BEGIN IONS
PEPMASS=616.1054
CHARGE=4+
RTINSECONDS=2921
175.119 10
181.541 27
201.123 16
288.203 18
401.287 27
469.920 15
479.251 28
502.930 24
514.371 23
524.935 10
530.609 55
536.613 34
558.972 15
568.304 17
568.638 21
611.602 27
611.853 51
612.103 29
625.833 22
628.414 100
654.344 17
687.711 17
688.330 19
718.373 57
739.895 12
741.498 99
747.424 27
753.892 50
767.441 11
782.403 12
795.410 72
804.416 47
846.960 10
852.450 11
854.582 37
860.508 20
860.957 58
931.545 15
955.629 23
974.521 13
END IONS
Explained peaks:
628.41: y5+
741.50: y6+
795.41: b15-H2O++
860.96: b16++
718.37: b13++
611.85: p-NH3++++
753.89: b14++
804.42: b15++
854.58: y7+
536.61: b15+++
612.10: p-NH3++++ 13C
479.25: b13+++
611.60: p-H2O++++
401.29: y3+
502.93: b14+++
514.37: y4+
955.63: y8+
625.83: b11++
288.20: y2+
654.34: b12++
687.71: b19+++
974.52: b18++
852.45: b16-NH3++
175.12: y1+
First choice: LRTATLRHDADGQATLLNLLLR (99%)
Formula: C106H185N35O32
Bond coverage: 11 of 21
Source protein: 26S proteasome non-ATPase regulatory subunit 3 (PSMD3, O43242)
Measured neutral mass: 2460.392 Da

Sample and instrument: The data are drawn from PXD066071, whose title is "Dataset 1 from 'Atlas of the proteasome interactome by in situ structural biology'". Sample from Homo sapiens. In situ photo-crosslinking (SDA, UV) of HCT116 cells with a tagged proteasome subunit, followed by pull-down and crosslinking mass spectrometry to map proteasome interactions. These runs are size-exclusion fractions of enriched crosslinked peptides from the 26S proteasome, measured with a BoxCar method. Conditions of this sample: treatment: in situ SDA crosslinking with UV; fraction: SEC fraction 8. The proteins were cleaved with trypsin. Acquired on Orbitrap Eclipse.